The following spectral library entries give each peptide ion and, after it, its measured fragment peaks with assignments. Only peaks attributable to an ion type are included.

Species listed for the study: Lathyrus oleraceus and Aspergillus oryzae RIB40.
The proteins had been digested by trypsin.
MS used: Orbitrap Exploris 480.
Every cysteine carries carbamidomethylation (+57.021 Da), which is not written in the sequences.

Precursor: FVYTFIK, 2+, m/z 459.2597
120.081 = 999 = immonium F;
129.103 = 38 = y1-H2O;
130.087 = 31 = y1-NH3;
136.076 = 56 = immonium Y;
147.113 = 77 = y1;
219.149 = 510 = a2;
237.123 = 21 = YT-CO internal;
242.186 = 22 = y2-H2O;
247.145 = 70 = b2;
249.126 = 24 = TF internal;
260.196 = 107 = y2;
265.117 = 24 = YT internal;
407.265 = 91 = y3;
412.190 = 46 = YTF internal;
493.247 = 36 = b4-H2O;
508.316 = 68 = y4;
653.367 = 23 = y5-H2O;
671.379 = 360 = y5;
770.451 = 81 = y6
Confidence: 0.99